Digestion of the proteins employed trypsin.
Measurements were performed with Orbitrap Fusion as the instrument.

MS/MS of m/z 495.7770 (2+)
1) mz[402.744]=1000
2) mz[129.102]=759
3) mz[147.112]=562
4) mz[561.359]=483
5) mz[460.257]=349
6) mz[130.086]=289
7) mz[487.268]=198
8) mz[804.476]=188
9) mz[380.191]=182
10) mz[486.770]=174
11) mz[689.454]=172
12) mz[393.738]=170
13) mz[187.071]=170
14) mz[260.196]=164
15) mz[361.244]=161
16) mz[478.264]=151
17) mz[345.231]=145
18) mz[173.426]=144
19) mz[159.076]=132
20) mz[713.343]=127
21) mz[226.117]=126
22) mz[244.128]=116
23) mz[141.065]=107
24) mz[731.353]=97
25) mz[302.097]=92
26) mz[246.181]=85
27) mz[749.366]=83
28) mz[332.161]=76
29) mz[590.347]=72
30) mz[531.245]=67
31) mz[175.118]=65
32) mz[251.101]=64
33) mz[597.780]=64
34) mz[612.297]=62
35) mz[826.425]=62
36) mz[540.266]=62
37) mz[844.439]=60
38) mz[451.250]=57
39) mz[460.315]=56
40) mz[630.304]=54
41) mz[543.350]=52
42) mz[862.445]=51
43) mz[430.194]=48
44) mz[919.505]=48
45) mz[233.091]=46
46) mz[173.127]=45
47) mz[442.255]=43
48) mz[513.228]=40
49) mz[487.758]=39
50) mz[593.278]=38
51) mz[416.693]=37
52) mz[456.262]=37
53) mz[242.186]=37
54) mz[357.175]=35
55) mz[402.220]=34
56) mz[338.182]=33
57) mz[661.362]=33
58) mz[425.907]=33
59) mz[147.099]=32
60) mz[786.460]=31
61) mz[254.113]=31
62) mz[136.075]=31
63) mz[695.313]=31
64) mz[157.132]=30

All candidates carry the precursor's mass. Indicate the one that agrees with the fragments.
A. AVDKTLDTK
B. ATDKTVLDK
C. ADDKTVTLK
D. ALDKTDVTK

C, ADDKTVTLK. b and y ions matched: 4 for A, 4 for B, 17 for C and 4 for D.

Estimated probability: 0.99
Interpreted peaks:
* 129.10 = y1-H2O
* 130.09 = y1-NH3
* 147.11 = y1
* 159.08 = a2
* 187.07 = b2
* 242.19 = y2-H2O
* 244.13 = DK internal
* 260.20 = y2
* 302.10 = b3
* 345.23 = y6++
* 357.18 = b7-H2O++
* 361.24 = y3
* 393.74 = y7-H2O++
* 402.74 = y7++
* 430.19 = b4
* 451.25 = y8-H2O++
* 460.26 = y8++
* 460.32 = y4
* 486.77 = prec-H2O++
* 487.27 = prec-H2O++ iso1
* 513.23 = b5-H2O
* 543.35 = y5-H2O
* 561.36 = y5
* 612.30 = b6-H2O
* 630.30 = b6
* 689.45 = y6
* 713.34 = b7-H2O
* 731.35 = b7
* 804.48 = y7
* 826.43 = b8-H2O
* 844.44 = b8
* 919.51 = y8